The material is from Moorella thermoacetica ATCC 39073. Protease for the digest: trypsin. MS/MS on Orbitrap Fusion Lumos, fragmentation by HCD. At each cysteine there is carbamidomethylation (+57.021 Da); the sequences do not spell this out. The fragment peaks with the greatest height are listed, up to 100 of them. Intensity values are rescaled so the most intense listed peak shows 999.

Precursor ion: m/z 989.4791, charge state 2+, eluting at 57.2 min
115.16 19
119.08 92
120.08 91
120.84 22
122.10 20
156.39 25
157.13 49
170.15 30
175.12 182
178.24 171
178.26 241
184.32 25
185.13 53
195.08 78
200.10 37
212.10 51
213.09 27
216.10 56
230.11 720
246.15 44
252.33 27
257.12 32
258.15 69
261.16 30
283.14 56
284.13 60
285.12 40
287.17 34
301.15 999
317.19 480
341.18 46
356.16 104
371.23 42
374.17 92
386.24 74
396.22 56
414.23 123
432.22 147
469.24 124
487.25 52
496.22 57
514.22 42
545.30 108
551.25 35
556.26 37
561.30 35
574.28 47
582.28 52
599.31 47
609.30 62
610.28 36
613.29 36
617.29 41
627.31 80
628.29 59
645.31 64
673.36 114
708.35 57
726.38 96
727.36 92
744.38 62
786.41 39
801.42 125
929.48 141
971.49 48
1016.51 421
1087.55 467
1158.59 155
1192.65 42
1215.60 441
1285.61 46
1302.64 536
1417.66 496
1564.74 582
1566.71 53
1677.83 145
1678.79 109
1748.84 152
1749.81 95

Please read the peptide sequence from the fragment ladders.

The neutral mass calculated from the precursor m/z 989.4791 and charge 2+ is 1976.944 Da.

y ladder from the C-terminus, baseline water + proton = 19.018:
y1 175.12: +156.10 = R
y3 317.19: +142.07 = possibly A + A
y4 432.22: +115.03 = D
y5 545.30: +113.08 = L/I
y6 673.36: +128.06 = Q
y7 801.42: +128.06 = Q
y8 929.48: +128.06 = Q
y9 1016.51: +87.03 = S
y10 1087.55: +71.04 = A
y11 1158.59: +71.04 = A
y12 1215.60: +57.01 = G
y13 1302.64: +87.04 = S
y14 1417.66: +115.02 = D
y15 1564.74: +147.08 = F
y16 1677.83: +113.09 = L/I
From the final y ion to the whole peptide (MH+): 300.12 = a gap consistent with H + Y, or N + W

Take a proton (1.007) as the start and read the b series from the N-terminus:
b2 230.11: +229.10 = a gap consistent with Q + T
b3 301.15: +71.04 = A
b4 414.23: +113.08 = L/I
b5 561.30: +147.07 = F

Putting the steps together: <gap 229.10>ALFDSGAASQQQLD<gap 142.07>R. This is not a full sequence. Any L could be I.

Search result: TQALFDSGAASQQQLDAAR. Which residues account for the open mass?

229.10 = TQ (calculated 229.106)
142.07 = AA (calculated 142.074)
The peptide's calculated mass is 1976.955 Da.

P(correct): 90%
What each peak is: 120.08 is F immonium; 157.13 is internal AL-CO; 175.12 is y1; 185.13 is internal AL; 200.10 is internal QA; 212.10 is b2-H2O; 213.09 is b2-NH3; 216.10 is internal SQ; 230.11 is b2; 257.12 is internal QQ; 283.14 is b3-H2O; 284.13 is b3-NH3; 301.15 is b3; 317.19 is y3; 386.24 is a4; 396.22 is b4-H2O; 414.23 is b4; 432.22 is y4; 545.30 is y5; 561.30 is b5; 673.36 is y6; 801.42 is y7; 929.48 is y8; 1016.51 is y9; 1087.55 is y10; 1158.59 is y11; 1215.60 is y12; 1285.61 is y13-NH3; 1302.64 is y13; 1417.66 is y14; 1564.74 is y15; 1677.83 is y16; 1748.84 is y17